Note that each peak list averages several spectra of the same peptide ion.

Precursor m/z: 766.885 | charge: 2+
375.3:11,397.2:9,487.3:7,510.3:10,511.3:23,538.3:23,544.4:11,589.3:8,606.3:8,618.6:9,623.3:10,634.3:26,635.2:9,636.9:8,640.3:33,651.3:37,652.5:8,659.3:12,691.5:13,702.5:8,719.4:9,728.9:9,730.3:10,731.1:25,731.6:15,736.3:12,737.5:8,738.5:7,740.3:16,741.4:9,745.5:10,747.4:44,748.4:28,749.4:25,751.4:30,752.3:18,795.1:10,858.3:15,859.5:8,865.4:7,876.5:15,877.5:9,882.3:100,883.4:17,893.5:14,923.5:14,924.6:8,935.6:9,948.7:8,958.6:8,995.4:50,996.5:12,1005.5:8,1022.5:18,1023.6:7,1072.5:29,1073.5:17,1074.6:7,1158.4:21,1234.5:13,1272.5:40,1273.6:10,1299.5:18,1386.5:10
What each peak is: y3 +YSK 397.2, y4 +N 511.3, y5 +E 640.3, y7 +IE 882.3, y8 +L 995.4, y9 +Y 1158.4, y10 +N 1272.5, y10++ 636.9, b3 +FIN 375.3, b4 +Y 538.3, b5 +L 651.3, b7 +IE 893.5, b8 +E 1022.5, b10 +NY 1299.5, b11 +S 1386.5, b5-NH3 634.3, b6-NH3 747.4, b7-NH3 876.5, b8-NH3 1005.5, a4 510.3, a5 or y5-NH3 623.3, b5-NH3 isotope 635.2, b7-NH3 isotope 877.5, y7 isotope 883.4, y8 isotope 996.5, b8 isotope 1023.6, y10 isotope 1273.6
Ranking:
- FINYLIEENYSK	99%
Modifications: none
Molecular formula: C72H105N15O22
Calculated mass: 1531.7559 Da
Share of listed intensity explained: 56%
Bond coverage: 9 of 11
Protein: Putative lysine N-acyltransferase C17G9.06c (SPBC17G9.06c, Q9UUE3)
Protein's organism: Schizosaccharomyces pombe
Order not fixed by the main ion series: F1-I2, I6-E7

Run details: The material is from Schizosaccharomyces pombe. Fragmentation = CID. MS2 resolution: low (0.5 m/z tolerance).